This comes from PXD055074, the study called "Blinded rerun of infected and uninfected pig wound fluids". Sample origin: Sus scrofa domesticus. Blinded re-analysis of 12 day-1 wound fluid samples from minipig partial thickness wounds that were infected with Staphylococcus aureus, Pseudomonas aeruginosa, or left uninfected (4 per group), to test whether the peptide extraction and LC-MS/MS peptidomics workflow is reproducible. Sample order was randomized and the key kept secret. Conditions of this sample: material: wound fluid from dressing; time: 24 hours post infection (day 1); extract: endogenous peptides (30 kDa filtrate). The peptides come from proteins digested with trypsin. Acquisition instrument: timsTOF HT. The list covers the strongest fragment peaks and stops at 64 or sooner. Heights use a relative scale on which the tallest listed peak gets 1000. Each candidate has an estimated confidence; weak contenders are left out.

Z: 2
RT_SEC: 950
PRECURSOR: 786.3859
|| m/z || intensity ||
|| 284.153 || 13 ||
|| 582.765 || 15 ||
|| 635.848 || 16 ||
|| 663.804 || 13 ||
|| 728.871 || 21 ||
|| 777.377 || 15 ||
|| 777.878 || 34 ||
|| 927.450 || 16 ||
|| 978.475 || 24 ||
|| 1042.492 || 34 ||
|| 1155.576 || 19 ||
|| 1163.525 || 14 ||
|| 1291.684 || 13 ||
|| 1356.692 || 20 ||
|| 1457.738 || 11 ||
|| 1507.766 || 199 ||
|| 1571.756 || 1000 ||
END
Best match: DTSLLDKM[Oxidation]QDYVK (prob. 0.90)
Monoisotopic mass: 1570.7549 Da | Intensity explained: 80% | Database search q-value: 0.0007 | Order not shown by the fragments: T2-L4, K7-D10, V12-K13
Annotated peaks: 663.804 b11^2 | 728.871 y12^2 | 777.377 parent-18^2 | 777.878 parent-17^2 | 927.450 y7 | 1042.492 y8 | 1155.576 y9 | 1163.525 b10 | 1291.684 y11-64 | 1571.756 parent